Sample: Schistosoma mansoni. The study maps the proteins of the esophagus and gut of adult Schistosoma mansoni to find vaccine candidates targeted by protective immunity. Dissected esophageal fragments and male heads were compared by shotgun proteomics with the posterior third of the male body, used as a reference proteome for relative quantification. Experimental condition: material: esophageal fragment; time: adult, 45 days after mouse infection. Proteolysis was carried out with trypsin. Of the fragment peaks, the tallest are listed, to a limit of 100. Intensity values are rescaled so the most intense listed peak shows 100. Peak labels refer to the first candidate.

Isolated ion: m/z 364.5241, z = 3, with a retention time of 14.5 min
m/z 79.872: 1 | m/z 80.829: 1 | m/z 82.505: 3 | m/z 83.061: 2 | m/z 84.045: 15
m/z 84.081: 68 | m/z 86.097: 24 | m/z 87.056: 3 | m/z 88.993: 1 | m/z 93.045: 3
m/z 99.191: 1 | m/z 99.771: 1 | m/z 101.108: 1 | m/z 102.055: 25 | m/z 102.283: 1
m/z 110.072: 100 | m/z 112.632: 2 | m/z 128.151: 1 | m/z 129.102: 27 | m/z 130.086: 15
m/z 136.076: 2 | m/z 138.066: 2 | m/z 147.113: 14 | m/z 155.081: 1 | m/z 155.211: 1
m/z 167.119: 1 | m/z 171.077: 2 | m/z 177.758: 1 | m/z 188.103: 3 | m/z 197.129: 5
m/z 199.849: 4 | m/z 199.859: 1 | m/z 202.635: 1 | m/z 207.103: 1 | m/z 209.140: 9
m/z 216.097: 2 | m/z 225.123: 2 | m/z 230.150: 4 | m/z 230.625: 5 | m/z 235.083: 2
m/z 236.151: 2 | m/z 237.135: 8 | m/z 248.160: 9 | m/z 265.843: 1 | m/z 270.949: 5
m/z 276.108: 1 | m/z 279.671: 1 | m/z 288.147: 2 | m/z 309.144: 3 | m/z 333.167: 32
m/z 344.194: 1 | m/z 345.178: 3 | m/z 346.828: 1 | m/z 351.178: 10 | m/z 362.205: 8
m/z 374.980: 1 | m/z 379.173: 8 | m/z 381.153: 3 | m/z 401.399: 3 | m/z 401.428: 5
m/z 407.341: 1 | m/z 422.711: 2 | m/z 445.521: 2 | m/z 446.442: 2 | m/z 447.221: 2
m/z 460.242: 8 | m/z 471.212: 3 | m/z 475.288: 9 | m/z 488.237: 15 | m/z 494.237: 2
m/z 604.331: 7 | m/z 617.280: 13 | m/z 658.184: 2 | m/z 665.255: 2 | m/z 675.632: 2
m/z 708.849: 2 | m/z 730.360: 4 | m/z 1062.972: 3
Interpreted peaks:
* 147.113 = y1 +K
* 248.160 = y2 +T
* 362.205 = y3 +N
* 475.288 = y4 +I
* 604.331 = y5 +E
* 237.135 = b2 +HV
* 351.178 = b3 +N
* 488.237 = b4 +H
* 617.280 = b5 +E
* 309.144 = b5++
* 730.360 = b6 +I
* 422.711 = b7++ +N
* 129.102 = y1-H2O
* 130.086 = y1-NH3
* 230.150 = y2-H2O
* 344.194 = y3-H2O
* 345.178 = y3-NH3
* 333.167 = b3-H2O
* 471.212 = b4-NH3
* 209.140 = a2
* 460.242 = a4
* 188.103 = NT-CO internal
* 216.097 = NT internal
* 381.153 = NHE internal
* 494.237 = NHEI internal
* 84.045 = Imm-E-H2O
* 84.081 = Imm-K-NH3
* 86.097 = Imm-L/I
* 87.056 = Imm-N
* 101.108 = Imm-K
* 102.055 = Imm-E
* 110.072 = Imm-H
Plausible peptides:
1) HVNHEINTK: very high, 99%
Modifications: none
Molecular formula: C46H74N16O15
Precursor mass error: -1.4 ppm
Intensity explained: 82%
Bonds covered: 7 of 8
Neutral mass: 1090.550 Da
Order not shown by the fragments: H1-V2